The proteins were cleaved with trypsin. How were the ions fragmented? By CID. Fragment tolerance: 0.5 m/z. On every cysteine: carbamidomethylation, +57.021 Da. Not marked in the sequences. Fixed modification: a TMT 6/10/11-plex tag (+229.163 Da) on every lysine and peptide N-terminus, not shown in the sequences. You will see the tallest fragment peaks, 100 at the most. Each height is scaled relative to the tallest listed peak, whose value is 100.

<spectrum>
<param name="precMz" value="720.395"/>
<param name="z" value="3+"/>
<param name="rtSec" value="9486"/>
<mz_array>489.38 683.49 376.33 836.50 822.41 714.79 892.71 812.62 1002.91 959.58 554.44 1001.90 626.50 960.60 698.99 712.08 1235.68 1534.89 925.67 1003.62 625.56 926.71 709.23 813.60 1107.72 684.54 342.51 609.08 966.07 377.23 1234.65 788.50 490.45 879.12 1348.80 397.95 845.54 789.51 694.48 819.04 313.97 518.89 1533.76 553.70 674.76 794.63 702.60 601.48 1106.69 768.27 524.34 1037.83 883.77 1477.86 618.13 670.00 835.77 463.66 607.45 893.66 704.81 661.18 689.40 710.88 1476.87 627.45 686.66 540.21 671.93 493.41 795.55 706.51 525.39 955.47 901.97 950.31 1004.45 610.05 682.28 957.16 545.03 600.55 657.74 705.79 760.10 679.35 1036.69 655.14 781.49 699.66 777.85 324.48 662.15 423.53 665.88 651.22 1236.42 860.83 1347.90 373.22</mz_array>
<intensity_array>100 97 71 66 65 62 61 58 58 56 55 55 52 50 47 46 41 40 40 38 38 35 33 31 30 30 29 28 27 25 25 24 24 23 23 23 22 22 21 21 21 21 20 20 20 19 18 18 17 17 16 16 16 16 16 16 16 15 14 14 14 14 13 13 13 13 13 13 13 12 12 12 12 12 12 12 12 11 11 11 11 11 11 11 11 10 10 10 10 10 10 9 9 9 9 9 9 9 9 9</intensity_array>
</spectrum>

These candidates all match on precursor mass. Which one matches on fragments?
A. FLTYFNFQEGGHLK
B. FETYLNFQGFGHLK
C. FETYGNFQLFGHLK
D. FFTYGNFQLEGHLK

D. The counts of b and y ions that match are 13 for A, 13 for B, 13 for C and 27 for D.

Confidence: almost certain
Annotation: y3²⁺ at 313.97 | y4²⁺ at 342.51 | y1 at 376.33 | y2 at 489.38 | y2 iso1 at 490.45 | b2 at 524.34 | b7-H2O²⁺ at 545.03 | b3-H2O at 607.45 | b8²⁺ at 618.13 | b3 at 625.56 | y3 at 626.50 | y3 iso1 at 627.45 | y4 at 683.49 | y4 iso1 at 684.54 | y10²⁺ at 686.66 | precursor-H2O³⁺ at 714.79 | y11²⁺ at 768.27 | b4 at 788.50 | y5 at 812.62 | y5 iso1 at 813.60 | b5 at 845.54 | b13²⁺ at 892.71 | y6 at 925.67 | b6 at 959.58 | y7-NH3 at 1036.69 | b7 at 1106.69 | b8 at 1234.65 | b10 at 1476.87 | b11 at 1533.76 | y11 at 1534.89